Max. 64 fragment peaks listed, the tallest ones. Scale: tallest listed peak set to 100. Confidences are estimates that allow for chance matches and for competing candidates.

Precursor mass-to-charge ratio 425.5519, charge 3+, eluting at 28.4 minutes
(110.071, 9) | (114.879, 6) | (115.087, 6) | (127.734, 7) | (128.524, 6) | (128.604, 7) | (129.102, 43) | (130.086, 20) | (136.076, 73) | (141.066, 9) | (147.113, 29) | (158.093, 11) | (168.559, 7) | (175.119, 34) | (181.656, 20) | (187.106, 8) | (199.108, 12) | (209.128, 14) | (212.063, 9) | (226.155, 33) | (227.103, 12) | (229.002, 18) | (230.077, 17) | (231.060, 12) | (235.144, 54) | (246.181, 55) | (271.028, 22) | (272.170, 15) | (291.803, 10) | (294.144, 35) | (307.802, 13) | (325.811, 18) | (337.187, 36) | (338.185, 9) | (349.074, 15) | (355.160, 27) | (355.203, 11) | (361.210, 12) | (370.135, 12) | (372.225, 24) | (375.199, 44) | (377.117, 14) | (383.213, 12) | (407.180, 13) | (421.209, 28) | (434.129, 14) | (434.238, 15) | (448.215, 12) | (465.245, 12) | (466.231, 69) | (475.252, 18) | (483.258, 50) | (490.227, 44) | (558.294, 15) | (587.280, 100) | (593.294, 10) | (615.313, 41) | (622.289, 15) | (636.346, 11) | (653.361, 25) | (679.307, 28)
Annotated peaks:
147.113: y1
246.181: y2
361.210: y3
475.252: y4
622.289: y5
679.307: y6
226.155: b2
355.203: b3
483.258: b4
653.361: b6
129.102: y1-18
130.086: y1-17
615.313: y6-64
209.128: b2-17
337.187: b3-18
465.245: b4-18
466.231: b4-17
636.346: b6-17
355.160: internal PEQ
Best candidate: KPEQLGM[Oxidation]NDVK - 99%
Chemical formula: C53H91N15O19S; Explained intensity: 40%; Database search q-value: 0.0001; Protein's organism: Mycobacterium tuberculosis

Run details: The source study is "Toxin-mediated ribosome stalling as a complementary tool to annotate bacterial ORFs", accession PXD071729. The sample was taken from Mycobacterium tuberculosis H37Rv. Proteins were digested with trypsin. Instrument of acquisition: Orbitrap Eclipse.